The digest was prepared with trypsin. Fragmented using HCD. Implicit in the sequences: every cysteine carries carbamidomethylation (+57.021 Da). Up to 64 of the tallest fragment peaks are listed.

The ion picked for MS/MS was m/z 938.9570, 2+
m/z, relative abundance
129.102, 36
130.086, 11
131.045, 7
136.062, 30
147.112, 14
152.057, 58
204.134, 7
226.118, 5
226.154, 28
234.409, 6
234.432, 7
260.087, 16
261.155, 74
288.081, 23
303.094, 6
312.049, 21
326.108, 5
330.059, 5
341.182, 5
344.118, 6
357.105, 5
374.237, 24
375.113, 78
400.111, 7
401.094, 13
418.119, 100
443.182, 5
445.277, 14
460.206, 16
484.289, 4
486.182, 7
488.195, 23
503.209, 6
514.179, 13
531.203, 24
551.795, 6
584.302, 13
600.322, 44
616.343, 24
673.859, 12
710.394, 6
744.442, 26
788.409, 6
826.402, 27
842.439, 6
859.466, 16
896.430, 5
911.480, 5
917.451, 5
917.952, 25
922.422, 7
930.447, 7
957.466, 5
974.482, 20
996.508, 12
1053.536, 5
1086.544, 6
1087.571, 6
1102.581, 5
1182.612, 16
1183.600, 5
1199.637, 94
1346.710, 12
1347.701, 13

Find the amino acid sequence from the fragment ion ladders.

Precursor at m/z 938.9570 and 2+, hence neutral mass 1875.899 Da.

Take water plus a proton (19.018) as the start and read the y series from the C-terminus:
y1 147.112: +128.094 = K
y2 204.134: +57.022 = G
y3 261.155: +57.021 = G
y4 374.237: +113.082 = L/I
y5 445.277: +71.040 = A
y7 616.343: +171.066 = possibly G + N
y8 744.442: +128.099 = K
y9 859.466: +115.024 = D
y10 974.482: +115.016 = D
y11 1102.581: +128.099 = K
y12 1199.637: +97.056 = P
y13 1346.710: +147.073 = F
Remaining mass between the last y ion and MH+: 530.20 = residues not identified by this step

The b ladder begins at 1.007 (a proton) and is read from the N-terminus:
b1 131.045: +130.038 = S with the terminal +43.01
b3 303.094: +172.049 = possibly D + G
b4 418.119: +115.025 = D
b5 531.203: +113.084 = L/I

Reading, N- to C-terminus: (carb)-S[172.049 Da]DLFPKDDK[171.066 Da]ALGGK (unresolved stretches are given as masses). L = Leu or Ile.

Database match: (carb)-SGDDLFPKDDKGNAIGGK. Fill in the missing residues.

Gap 172.049 -> GD (172.048)
Gap 171.066 -> GN (171.064)
Total: 1875.896 Da calculated, 1875.899 Da from the precursor.

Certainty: 0.99
Fragment matches: y1 at 147.11; y2 at 204.13; y3 at 261.16; y4 at 374.24; y5 at 445.28; y7 at 616.34; y8 at 744.44; y9 at 859.47; y10 at 974.48; y11 at 1102.58; y11²⁺ at 551.80; y12 at 1199.64; y12²⁺ at 600.32; y13 at 1346.71; y13²⁺ at 673.86; b1 at 131.05; b3 at 303.09; b4 at 418.12; b5 at 531.20; y1-H2O at 129.10; y1-NH3 at 130.09; y9-NH3 at 842.44; y10-NH3 at 957.47; y12-NH3 at 1182.61; b4-H2O at 400.11; a5 at 503.21; p-NH3²⁺ at 930.45; internal-PK at 226.15; internal-GDD at 288.08; internal-PKD at 341.18; internal-PKDDK at 584.30